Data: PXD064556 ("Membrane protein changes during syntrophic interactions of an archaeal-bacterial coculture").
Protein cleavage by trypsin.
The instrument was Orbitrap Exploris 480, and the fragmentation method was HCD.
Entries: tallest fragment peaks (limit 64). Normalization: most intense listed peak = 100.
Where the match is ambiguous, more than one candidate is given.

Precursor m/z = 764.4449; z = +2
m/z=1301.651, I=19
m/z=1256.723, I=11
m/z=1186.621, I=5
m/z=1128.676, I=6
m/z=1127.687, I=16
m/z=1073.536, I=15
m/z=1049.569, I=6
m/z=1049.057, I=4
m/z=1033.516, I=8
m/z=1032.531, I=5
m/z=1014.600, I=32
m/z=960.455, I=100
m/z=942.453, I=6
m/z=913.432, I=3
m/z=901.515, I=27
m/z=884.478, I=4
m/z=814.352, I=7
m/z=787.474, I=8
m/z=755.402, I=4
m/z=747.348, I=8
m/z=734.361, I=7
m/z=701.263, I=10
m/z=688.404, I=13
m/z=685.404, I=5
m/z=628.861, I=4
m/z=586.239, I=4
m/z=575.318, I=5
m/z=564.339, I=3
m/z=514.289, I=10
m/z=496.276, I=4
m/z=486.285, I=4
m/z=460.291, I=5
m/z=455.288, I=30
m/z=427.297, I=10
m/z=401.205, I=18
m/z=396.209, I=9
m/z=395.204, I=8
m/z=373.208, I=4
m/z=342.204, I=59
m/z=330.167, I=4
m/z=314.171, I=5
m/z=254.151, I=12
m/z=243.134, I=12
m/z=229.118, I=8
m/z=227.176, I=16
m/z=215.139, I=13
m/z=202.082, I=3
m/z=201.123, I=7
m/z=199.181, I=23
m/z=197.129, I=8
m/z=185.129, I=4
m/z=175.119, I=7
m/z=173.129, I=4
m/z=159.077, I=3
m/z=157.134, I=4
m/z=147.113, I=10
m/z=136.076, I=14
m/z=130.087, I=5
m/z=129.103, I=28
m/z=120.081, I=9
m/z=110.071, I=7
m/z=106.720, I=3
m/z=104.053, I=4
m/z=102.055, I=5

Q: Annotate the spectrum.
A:
147.11,y1 +K
460.29,y4 +NAK
575.32,y5 +D
688.40,y6 +L
787.47,y7 +V
901.52,y8 +N
1014.60,y9 +L
1127.69,y10 +I
564.34,y10^2+
1256.72,y11 +E
628.86,y11^2+
685.40,y12^2+ +L
159.08,b2 +AS
401.21,b4 +LE
514.29,b5 +I
129.10,y1-H2O
130.09,y1-NH3
884.48,y8-NH3
254.15,b3-H2O
496.28,b5-H2O
373.21,a4
330.17,internal SLE
102.06,immonium E

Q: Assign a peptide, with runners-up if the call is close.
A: ASLEILNVLDNAKK, almost certain, 99%
Apparently also in the isolation window: IIDLLPETEEDLK/2 at m/z 764.41, with b2 227.18, b3 342.20, b4 455.29, y6 734.36, y8 960.46, y9 1073.54, y10 1186.62, y11 1301.65